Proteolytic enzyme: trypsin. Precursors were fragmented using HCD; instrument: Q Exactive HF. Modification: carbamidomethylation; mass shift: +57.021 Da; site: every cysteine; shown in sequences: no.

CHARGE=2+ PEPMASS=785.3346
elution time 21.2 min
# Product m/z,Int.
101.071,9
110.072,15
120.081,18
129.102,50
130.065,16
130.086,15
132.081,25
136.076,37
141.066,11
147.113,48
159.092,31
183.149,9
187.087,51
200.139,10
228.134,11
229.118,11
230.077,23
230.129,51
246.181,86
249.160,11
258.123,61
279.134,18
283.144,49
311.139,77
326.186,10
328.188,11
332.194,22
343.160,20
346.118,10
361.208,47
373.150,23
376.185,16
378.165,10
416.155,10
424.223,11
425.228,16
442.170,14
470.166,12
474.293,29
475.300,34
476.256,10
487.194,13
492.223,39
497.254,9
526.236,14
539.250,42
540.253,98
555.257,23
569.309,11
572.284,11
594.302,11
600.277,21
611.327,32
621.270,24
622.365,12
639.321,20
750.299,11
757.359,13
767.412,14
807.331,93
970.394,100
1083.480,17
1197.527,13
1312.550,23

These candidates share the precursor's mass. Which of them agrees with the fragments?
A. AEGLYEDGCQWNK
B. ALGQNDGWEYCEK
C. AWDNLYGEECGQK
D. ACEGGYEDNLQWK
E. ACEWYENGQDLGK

Answer: C
Matched b and y ions stand at 2 for A, 1 for B, 13 for C, 1 for D and 1 for E.

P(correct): 0.99
Marked peaks:
ion	m/z
immonium Q	101.07
y1-H2O	129.10
y1-NH3	130.09
immonium Y	136.08
y1	147.11
immonium W	159.09
a2	230.13
b2	258.12
y3	332.19
internal DNL	343.16
internal CGQ	346.12
b3	373.15
internal WDN	416.16
b4-NH3	470.17
b4	487.19
y4	492.22
a5	572.28
b5	600.28
y5	621.27
y7	807.33
y8	970.39
y9	1083.48
y10	1197.53
y11	1312.55